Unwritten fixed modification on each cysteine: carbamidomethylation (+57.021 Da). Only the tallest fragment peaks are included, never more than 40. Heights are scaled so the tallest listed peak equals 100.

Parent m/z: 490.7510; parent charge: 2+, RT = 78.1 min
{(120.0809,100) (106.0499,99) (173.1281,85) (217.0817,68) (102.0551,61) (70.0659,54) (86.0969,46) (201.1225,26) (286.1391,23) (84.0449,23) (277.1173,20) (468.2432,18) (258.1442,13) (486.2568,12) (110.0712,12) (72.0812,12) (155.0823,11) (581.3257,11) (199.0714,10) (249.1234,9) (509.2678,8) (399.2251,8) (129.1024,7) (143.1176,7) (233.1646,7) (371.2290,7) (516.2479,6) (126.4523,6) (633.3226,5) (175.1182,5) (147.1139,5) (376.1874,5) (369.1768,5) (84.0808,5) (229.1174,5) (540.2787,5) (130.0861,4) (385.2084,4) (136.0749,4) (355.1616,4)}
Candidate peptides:
* TVGIDLFES: 99%
Chemical formula: C44H69N9O16
Precursor mass error: +1.2 ppm
Intensity explained: 79%
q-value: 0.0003
Protein match: Queuine tRNA-ribosyltransferase catalytic subunit 1 (SMACR_07372, A0A8S8ZNP6)
Organism: Sordaria macrospora
Ion assignments: 106.0499 y1, 201.1225 b2, 258.1442 b3, 371.2290 b4, 486.2568 b5, 217.0817 y2-H2O, 468.2432 b5-H2O, 581.3257 b6-H2O, 173.1281 a2, 229.1174 int. ID, 249.1234 int. FE-CO, 277.1173 int. FE, 286.1391 int. GID, 376.1874 int. DLF, 385.2084 int. VGID, 399.2251 int. GIDL, 72.0812 immonium V, 84.0449 immonium E-H2O, 86.0969 immonium L/I, 102.0551 immonium E, 120.0809 immonium F

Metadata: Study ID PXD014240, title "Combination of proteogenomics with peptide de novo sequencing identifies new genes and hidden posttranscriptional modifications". Sample source (organism): Sordaria macrospora. Experimental condition: strain: R19027 (wild type); genotype: wild type; genome: PRJNA391581; material: mycelium; time: 7 days; medium: BMM liquid medium; method: trypsin digestion, pH 8. Protease: trypsin.